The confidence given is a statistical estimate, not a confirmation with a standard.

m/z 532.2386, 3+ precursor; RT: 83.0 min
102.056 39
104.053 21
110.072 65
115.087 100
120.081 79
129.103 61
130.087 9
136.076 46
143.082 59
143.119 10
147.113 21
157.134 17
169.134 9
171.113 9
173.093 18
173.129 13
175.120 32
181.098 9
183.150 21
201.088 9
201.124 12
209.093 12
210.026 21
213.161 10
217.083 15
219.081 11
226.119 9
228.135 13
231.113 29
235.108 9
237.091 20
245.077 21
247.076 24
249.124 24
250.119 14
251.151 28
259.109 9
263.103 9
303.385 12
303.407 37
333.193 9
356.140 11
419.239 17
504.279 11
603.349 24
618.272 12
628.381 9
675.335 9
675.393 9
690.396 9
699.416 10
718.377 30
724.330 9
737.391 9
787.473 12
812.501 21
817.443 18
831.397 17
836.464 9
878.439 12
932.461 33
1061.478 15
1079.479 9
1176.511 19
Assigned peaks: 237.09 y_2 +SM, 618.27 y_5 +PFH, 831.40 y_7 +GR, 1061.48 y_9 +ET, 1176.51 y_10 +D, 143.08 b_2 +AA, 219.08 y_2-H2O, 356.14 y_3-H2O, 115.09 a_2, 102.06 imm E, 104.05 imm M, 110.07 imm H, 120.08 imm F
Hits:
  AAEFDETGRPFHSM - 90%
Modified residues: none
Elemental formula: C69H99N19O23S
Explained intensity: 35%
Bonds covered: 6 of 13
Source protein: Small ribosomal subunit protein uS9m (mRpS9, Q8SXF0)
Organism: Drosophila melanogaster

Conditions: The sample was sourced from Drosophila melanogaster. Protein cleavage by trypsin. The technique used to fragment the peptides was HCD.